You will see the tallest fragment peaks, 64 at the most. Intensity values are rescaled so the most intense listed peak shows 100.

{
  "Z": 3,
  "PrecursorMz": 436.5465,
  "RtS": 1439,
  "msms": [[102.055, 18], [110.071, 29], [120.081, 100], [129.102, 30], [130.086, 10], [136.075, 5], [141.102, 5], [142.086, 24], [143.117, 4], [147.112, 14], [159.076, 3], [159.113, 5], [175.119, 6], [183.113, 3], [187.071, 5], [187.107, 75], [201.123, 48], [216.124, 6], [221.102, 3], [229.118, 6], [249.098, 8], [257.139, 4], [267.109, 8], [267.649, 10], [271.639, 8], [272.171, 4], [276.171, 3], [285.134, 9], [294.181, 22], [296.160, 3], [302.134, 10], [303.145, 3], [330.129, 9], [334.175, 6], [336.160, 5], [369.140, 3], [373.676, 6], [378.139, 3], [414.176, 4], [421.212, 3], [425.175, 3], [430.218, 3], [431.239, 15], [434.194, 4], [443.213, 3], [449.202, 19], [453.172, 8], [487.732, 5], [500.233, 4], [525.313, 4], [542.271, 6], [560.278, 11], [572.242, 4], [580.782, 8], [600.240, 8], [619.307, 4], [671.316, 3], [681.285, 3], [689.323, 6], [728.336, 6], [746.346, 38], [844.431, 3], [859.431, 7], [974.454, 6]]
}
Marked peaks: 147.112: y_1; 294.181: y_2; 431.239: y_3; 216.124: y_3^2; 560.278: y_4; 689.323: y_5; 746.346: y_6; 373.676: y_6^2; 859.431: y_7; 430.218: y_7^2; 974.454: y_8; 487.732: y_8^2; 580.782: y_9^2; 334.175: b_2; 449.202: b_3; 619.307: b_5; 129.102: y_1-H2O; 130.086: y_1-NH3; 276.171: y_2-H2O; 542.271: y_4-H2O; 271.639: y_4-H2O^2; 671.316: y_5-H2O; 336.160: y_5-H2O^2; 728.336: y_6-H2O; 159.076: b_2-NH3^2; 187.071: internal GE; 201.123: internal DL-CO; 229.118: internal DL; 249.098: internal EH-H2O; 257.139: internal HF-CO; 267.109: internal EH; 285.134: internal HF; 302.134: internal K[Carboxymethyl]D; 414.176: internal EHF; 453.172: internal GEEH; 102.055: Imm-E; 110.071: Imm-H; 120.081: Imm-F
Proposed peptide: FK[Carboxymethyl]DLGEEHFK
How sure: 0.75

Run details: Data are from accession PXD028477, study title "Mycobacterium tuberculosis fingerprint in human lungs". The study covers Homo sapiens and Mycobacterium tuberculosis H37Rv. Sample conditions: material: exhaled breath condensate; extract: total protein, trypsin digest. Digestion enzyme: trypsin. Spectra from Q Exactive HF-X.